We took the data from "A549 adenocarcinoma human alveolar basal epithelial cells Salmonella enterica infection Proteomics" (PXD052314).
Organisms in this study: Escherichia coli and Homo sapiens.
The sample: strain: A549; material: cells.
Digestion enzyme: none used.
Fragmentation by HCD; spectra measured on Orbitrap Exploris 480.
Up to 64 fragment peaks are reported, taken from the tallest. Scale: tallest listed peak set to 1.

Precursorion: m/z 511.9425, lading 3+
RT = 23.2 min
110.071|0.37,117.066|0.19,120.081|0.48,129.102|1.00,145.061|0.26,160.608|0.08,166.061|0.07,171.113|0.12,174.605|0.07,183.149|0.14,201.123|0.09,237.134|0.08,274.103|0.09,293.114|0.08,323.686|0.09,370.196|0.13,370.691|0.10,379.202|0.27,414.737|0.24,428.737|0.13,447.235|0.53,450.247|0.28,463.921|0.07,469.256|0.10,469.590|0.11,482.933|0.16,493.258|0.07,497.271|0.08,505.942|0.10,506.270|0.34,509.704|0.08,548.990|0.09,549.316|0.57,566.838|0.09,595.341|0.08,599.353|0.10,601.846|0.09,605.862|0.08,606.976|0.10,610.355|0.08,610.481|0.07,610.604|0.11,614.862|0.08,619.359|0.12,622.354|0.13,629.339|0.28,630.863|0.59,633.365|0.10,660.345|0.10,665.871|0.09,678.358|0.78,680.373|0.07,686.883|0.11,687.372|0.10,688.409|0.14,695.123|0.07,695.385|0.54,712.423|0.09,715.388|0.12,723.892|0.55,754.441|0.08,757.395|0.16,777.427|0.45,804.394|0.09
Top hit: SGEARKQVEVFRQ
Assignment confidence: firm
Modifications: none; Formula: C65H108N22O21; Calculated monoisotopic mass: 1532.8059 Da; Protein match: Proteasome activator complex subunit 2 (PSME2, Q9UL46); Species: Homo sapiens; Precursor neutral mass: 1532.806 Da
Fragment assignments:
117.066: a2
120.081: imm(F)
145.061: b2
274.103: b3
370.196: b7-H2O^2+
370.691: b7-NH3^2+
379.202: b7^2+
428.737: b8^2+
450.247: y3
482.933: y12^3+
493.258: b9^2+
505.942: parent-H2O^3+
506.270: parent-NH3^3+
549.316: y4
595.341: y9^2+
622.354: y10-NH3^2+
629.339: b6
630.863: y10^2+
660.345: y5-H2O
678.358: y5
695.385: y11^2+
715.388: y12-NH3^2+
723.892: y12^2+
757.395: b7
777.427: y6